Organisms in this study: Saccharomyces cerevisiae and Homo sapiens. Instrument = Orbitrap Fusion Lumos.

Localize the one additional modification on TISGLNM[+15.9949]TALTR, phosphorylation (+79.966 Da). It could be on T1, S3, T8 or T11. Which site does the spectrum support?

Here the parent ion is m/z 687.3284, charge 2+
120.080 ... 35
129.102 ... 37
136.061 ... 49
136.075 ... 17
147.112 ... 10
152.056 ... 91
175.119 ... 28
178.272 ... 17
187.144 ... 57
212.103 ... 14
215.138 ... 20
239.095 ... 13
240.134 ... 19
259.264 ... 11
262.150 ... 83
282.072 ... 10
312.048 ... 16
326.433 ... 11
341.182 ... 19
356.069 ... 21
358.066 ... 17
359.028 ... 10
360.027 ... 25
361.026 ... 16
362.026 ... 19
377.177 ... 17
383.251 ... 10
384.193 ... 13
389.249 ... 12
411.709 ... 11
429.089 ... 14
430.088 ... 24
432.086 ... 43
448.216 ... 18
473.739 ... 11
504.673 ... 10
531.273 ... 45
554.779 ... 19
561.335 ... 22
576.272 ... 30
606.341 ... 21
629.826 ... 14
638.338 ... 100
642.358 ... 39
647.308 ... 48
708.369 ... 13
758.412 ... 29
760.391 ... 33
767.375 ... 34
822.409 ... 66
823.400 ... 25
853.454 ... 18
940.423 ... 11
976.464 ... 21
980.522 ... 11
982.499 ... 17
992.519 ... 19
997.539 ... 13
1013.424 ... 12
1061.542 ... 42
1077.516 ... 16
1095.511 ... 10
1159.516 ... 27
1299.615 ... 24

The residue carrying it is S3: TIS[+79.9663]GLNM[+15.9949]TALTR. Placement on S3 fits b2 at 215.138 and y10 at 1159.516; placement on T1 does not. The ion evidence from y5 at 561.335, y7 at 822.409 and y9 at 992.519 matches a modified S3 and not a modification on T8. For y5 at 561.335, y7 at 822.409 and y9 at 992.519, S3 gives a match and placement on T11 gives none.

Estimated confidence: confident
Assigned peaks: parent-H3PO4++ (638.338) | y7 (822.409) | a2 (187.144) | y10-H3PO4++ (531.273) | y10-H3PO4 (1061.542) | y7-CH4SO (758.412) | y1 (175.119) | y10 (1159.516) | y7 isotope (823.400) | y5 (561.335) | b2 (215.138) | b4-H3PO4 (341.182) | y9 (992.519) | y6 (708.369) | y3 (389.249) | y7++ (411.709) | y10-CH4SO (1095.511)